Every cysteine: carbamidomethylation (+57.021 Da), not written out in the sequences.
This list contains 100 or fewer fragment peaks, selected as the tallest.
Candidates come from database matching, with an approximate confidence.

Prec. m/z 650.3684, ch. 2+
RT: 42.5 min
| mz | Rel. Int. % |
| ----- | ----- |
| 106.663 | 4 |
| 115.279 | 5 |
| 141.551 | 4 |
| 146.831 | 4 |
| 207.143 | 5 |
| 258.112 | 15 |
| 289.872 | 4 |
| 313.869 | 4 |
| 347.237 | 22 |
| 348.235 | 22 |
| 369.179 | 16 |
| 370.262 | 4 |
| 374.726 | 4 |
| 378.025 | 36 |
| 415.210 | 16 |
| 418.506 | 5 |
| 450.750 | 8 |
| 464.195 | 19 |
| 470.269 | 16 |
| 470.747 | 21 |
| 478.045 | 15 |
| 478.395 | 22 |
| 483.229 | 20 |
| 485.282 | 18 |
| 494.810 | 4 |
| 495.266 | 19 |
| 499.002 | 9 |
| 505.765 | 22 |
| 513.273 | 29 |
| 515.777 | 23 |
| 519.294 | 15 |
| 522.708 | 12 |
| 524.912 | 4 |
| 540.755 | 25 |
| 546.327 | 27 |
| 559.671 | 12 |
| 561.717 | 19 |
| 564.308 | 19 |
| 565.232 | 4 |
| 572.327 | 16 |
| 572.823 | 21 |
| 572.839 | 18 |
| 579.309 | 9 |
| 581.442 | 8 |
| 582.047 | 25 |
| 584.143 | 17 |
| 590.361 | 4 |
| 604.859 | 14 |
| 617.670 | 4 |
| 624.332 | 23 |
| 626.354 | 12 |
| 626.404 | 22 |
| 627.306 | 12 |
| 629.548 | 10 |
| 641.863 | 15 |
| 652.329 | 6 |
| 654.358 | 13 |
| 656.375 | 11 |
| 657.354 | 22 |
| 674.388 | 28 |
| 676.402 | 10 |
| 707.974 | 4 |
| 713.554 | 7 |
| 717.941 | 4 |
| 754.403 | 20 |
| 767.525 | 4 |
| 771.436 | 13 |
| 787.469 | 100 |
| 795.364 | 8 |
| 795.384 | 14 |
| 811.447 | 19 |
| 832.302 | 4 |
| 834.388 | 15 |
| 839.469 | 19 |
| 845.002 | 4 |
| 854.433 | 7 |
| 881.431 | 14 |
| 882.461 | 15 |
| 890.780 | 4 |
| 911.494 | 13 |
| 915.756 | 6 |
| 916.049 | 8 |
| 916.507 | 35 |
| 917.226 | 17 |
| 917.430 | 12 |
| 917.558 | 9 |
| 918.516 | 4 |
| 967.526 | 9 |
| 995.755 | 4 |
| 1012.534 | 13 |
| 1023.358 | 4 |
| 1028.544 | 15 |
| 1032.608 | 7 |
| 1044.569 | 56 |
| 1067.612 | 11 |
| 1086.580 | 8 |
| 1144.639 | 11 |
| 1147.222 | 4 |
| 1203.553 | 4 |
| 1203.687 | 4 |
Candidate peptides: {"GVVQELQQAISK": "99%"}
Molecular formula: C56H98N16O19 | Theoretical neutral mass: 1298.7194 Da | Mass error: +2.2 ppm | Explained intensity: 29% | Cleavages seen: 7 of 11 | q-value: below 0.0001 | Residues the ladder does not order: G1-V2, A9-K12
Annotation: y(7) = 787.47; y(9) = 1044.57; y(8) = 916.51; b(5) = 513.27; y(6) = 674.39; y(5) = 546.33; y(6)-NH3 = 657.35; y(10)²⁺ M+1 = 572.82; b(7) = 754.40; y(10)²⁺ = 572.33; prec-NH3²⁺ = 641.86; b(8) = 882.46; b(6) = 626.35; y(6)-H2O = 656.38

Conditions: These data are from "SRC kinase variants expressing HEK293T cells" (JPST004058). The sample analysed here came from Homo sapiens. Recorded for this sample: strain: HEK293T; material: cell lysate; extract: TiO2 phosphopeptide enrichment. Protease for the digest: trypsin.